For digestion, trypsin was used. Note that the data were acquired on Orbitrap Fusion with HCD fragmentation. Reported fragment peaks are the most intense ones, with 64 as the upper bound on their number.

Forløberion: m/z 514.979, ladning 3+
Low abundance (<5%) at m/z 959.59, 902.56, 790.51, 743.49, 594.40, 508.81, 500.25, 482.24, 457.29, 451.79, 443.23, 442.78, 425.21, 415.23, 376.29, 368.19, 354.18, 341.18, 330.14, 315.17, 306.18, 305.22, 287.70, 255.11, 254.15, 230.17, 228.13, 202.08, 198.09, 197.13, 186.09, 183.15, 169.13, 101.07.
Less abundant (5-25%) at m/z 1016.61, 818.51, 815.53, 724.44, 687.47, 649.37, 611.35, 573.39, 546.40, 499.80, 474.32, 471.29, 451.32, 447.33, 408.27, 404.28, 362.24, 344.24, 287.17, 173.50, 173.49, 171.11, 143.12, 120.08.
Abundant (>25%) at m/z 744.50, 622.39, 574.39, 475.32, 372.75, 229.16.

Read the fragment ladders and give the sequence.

The neutral mass calculated from the precursor m/z 514.979 and charge 3+ is 1541.915 Da.

From a start of one proton (1.007), the b ions read from the N-terminal end:
b1 404.28: +403.27 = V with the terminal +304.21
b2 475.32: +71.04 = A
b3 574.39: +99.07 = V
b4 687.47: +113.08 = L/I
b5 744.50: +57.03 = G
b6 815.53: +71.03 = A
b7 902.56: +87.03 = S
b8 959.59: +57.03 = G
b9 1016.61: +57.02 = G
Taking water and the last b ion from MH+ leaves 508.30 = a gap of unknown composition

What the steps support is [+304.2071]-VAVLGASGG(508.30 Da); they leave the rest open. L stands for leucine or isoleucine, which have the same mass.

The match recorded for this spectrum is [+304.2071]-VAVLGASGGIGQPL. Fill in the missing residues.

- IGQPL: calculated 508.301, observed 508.30
Its calculated mass is 1541.910 Da, and the precursor gives 1541.915.

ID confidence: 99%
Peak annotations: 101.07: imm(Q), 143.12: int AV-CO, 171.11: int AV, 186.09: int GQ, 202.08: int SGG, 228.13: int GGI, 229.16: y2+, 305.22: whole tag, 315.17: int SGGI, 376.29: a1+, 404.28: b1+, 447.33: a2+, 475.32: b2+, 546.40: a3+, 574.39: b3+, 687.47: b4+, 744.50: b5+, 815.53: b6+, 902.56: b7+, 959.59: b8+, 1016.61: b9+